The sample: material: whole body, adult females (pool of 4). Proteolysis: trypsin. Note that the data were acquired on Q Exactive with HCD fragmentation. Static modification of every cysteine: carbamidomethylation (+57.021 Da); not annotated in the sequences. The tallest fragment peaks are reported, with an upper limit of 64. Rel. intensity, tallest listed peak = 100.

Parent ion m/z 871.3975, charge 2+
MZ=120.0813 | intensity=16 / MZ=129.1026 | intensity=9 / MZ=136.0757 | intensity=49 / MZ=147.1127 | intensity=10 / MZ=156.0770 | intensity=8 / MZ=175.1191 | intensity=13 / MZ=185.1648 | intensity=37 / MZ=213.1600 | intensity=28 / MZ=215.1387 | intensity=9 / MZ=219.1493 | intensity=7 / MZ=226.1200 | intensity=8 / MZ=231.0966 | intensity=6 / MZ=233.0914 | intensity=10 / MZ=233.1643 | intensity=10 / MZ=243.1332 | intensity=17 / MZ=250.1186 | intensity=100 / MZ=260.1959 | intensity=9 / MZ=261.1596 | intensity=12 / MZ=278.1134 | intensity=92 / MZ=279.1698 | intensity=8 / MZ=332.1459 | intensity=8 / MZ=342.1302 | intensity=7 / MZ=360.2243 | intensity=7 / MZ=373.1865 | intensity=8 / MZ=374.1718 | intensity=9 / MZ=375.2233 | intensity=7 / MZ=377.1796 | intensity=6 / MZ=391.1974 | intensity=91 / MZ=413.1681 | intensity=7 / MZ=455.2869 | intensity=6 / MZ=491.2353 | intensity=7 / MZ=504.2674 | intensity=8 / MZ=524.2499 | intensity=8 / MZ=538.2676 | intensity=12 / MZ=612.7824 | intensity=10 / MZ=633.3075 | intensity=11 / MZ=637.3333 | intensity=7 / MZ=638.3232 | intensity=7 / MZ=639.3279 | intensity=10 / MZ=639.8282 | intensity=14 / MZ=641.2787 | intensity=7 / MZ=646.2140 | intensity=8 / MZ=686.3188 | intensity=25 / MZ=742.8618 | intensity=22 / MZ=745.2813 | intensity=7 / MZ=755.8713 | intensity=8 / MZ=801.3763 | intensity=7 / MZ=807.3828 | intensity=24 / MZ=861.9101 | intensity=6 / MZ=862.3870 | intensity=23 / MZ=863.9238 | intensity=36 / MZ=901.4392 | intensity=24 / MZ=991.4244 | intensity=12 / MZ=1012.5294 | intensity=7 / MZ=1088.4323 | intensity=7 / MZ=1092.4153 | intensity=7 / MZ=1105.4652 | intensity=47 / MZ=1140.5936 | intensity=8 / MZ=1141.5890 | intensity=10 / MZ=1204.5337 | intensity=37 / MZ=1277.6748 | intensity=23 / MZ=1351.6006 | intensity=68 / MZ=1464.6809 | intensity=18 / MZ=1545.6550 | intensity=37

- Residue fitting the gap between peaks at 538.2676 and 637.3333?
  gap=99.0657; residue=valine (V); residue mass=99.0684

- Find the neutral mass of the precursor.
  From (m/z − 1.00728) × 2 we get 1740.780 Da.

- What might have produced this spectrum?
  1. NYIFVNENDEEDLK 99%

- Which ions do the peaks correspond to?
  a2 250.1186, b2 278.1134, b3 391.1974, y11 1351.6006, Imm-Y 136.0757, y9 1105.4652, y10 1204.5337, y12 1464.6809, Imm-F 120.0813, internal-IF 261.1596, y8 991.4244, b4 538.2676, y5 633.3075, internal-IF-CO 233.1643, y1 147.1127, y2 260.1959, b3-NH3 374.1718, y1-H2O 129.1026, b3-H2O 373.1865, y4 504.2674, y3 375.2233, b5 637.3333, y9-NH3 1088.4323